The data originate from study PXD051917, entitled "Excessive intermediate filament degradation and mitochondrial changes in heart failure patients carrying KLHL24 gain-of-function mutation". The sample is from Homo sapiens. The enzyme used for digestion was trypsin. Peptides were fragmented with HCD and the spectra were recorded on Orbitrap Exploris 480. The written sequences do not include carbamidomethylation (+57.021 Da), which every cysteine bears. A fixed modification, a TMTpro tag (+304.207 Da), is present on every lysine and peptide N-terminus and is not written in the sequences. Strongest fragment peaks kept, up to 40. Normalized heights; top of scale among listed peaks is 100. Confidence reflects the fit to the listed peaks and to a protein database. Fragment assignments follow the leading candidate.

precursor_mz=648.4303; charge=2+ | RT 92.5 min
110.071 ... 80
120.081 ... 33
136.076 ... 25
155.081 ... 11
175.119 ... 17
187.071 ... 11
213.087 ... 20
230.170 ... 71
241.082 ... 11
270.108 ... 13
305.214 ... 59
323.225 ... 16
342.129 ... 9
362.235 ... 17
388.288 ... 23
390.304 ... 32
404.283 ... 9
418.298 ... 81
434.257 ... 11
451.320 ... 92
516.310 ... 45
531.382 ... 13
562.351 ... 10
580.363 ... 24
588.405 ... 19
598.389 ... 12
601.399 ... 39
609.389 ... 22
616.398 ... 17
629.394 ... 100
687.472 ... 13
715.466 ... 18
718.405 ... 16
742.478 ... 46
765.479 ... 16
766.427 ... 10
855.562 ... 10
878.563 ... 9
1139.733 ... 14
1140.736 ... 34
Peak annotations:
305.21 intact tag
390.30 a1
418.30 b1
451.32 y1
531.38 b2
588.41 b3
609.39 y3
687.47 b4
765.48 y5
878.56 y6
Top hit: LIGVGTK, toss-up, 60% or LLGVGTK, toss-up, 40%
Leucine and isoleucine cannot be told apart here.